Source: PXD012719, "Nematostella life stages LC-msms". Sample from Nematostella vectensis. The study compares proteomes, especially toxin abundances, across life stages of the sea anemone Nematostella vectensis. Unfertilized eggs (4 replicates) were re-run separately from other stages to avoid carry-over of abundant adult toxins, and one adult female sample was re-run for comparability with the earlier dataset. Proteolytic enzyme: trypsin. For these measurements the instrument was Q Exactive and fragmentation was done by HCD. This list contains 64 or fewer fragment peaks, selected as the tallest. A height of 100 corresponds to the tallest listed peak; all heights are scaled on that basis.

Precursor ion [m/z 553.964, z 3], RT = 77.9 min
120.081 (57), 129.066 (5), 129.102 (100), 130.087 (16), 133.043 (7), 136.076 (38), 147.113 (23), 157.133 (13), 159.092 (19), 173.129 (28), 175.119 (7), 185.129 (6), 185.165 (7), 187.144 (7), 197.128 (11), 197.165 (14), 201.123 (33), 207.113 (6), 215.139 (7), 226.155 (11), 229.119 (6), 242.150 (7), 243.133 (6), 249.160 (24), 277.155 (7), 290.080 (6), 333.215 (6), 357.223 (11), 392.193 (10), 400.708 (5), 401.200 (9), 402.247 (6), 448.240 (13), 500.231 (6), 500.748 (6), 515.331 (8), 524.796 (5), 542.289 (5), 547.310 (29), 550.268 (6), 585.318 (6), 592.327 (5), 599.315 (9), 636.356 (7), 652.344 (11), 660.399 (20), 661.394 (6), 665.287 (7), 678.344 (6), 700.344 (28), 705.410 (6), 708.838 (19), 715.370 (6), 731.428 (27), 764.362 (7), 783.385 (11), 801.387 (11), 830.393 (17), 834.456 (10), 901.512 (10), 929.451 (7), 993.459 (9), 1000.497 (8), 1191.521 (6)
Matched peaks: 147.113 (y1); 333.215 (y3); 448.240 (y4); 547.310 (y5); 660.399 (y6); 731.428 (y7); 201.123 (b2); 357.223 (b3); 585.318 (b5); 700.344 (b6); 801.387 (b7); 401.200 (b7^2); 929.451 (b8); 1000.497 (b9); 500.748 (b9^2); 129.102 (y1-H2O); 130.087 (y1-NH3); 783.385 (b7-H2O); 392.193 (b7-H2O^2); 173.129 (a2); 500.231 (internal-RPMD)
Top candidate: SIRPMDTQAIVDSVK
Confidence: almost certain
Lower-ranked matches: none in contention
Monoisotopic mass: 1658.8662 Da
Bond coverage: 11 of 14
Taxon: Nematostella vectensis